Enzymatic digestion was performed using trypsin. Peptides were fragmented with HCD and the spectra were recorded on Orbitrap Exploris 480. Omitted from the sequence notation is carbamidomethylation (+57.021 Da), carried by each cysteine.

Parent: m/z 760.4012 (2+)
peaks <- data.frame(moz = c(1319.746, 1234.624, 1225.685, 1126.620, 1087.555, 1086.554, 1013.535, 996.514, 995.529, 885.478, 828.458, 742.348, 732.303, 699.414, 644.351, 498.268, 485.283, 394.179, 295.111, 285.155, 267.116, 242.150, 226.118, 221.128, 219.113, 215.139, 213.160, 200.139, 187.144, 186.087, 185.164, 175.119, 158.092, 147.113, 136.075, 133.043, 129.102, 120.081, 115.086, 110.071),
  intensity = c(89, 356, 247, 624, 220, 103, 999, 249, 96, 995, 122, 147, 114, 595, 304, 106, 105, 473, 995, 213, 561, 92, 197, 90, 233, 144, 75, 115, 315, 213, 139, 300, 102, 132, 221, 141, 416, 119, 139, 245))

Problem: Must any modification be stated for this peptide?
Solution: No modification to report.

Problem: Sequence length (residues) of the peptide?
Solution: Number of residues: 13.

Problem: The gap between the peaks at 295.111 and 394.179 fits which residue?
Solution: They sit 99.068 apart, and that matches valine (V) (residue mass 99.068).

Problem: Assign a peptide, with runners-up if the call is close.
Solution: YMVIQGEPNTVIR, 99%

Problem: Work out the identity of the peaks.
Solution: immonium Y = 136.075, y1-NH3 = 158.092, y1 = 175.119, int VI-CO = 185.164, int QG = 186.087, int VI = 213.160, int IQ = 242.150, a2 = 267.116, b2 = 295.111, b3 = 394.179, y9-H2O^2 = 498.268, y6 = 699.414, y7 = 828.458, y8 = 885.478, y9-H2O = 995.529, y9-NH3 = 996.514, y9 = 1013.535, y10 = 1126.620, y11 = 1225.685

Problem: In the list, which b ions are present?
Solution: b2 and b3.

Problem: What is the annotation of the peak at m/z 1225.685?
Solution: That peak, m/z 1225.685, is y11: the last 11 residues (VIQGEPNTVIR), charge 1+.